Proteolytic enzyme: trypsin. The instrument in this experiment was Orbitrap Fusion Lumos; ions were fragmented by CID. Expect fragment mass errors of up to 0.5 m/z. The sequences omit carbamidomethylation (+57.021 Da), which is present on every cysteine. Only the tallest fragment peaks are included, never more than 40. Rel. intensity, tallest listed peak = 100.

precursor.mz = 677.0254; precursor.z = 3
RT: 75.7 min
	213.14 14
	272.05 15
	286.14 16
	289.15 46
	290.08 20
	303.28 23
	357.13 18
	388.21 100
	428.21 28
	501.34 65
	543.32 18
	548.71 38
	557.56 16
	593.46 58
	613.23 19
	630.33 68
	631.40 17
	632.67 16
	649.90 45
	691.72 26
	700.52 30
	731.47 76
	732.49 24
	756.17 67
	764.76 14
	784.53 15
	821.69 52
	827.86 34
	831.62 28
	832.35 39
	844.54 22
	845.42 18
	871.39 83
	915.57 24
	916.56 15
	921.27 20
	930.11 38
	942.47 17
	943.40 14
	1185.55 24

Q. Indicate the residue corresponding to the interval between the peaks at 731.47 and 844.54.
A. Gap of 113.07 observed, consistent with residue mass 113.08 for leucine or isoleucine (L/I).

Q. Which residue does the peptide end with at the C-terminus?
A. Arginine, written R.

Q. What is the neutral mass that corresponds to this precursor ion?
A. First m/z − 1.00728, then × 3: 2028.054 Da.

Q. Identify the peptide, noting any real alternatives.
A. AVDAADQSALTAALTELVNR [99%]

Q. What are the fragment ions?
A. y3 at 388.21 | b18++ at 871.39 | y6 at 731.47 | y5 at 630.33 | b16-H2O++ at 756.17 | y4 at 501.34 | b13++ at 593.46 | b17++ at 821.69 | y2 at 289.15 | b14++ at 649.90 | y18++ at 930.11 | b12-H2O++ at 548.71 | b15++ at 700.52 | b5 at 428.21 | y6 13C at 732.49 | y8 at 915.57 | b13 at 1185.55 | y7 at 844.54 | y5-NH3 at 613.23 | b6 at 543.32 | b4 at 357.13 | y5 13C at 631.40 | b10 at 942.47 | b3 at 286.14 | y8 13C at 916.56 | y2-NH3 or b6++ at 272.05 | b16++ at 764.76

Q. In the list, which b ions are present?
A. b3, b4, b5, b6, b10, b13, b14, b15, b16, b17 and b18.

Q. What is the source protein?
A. PspA-associated domain-containing protein (L860_04815, A0A9X5R341), residues 31 to 50.

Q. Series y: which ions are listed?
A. y2, y3, y4, y5, y6, y7, y8 and y18.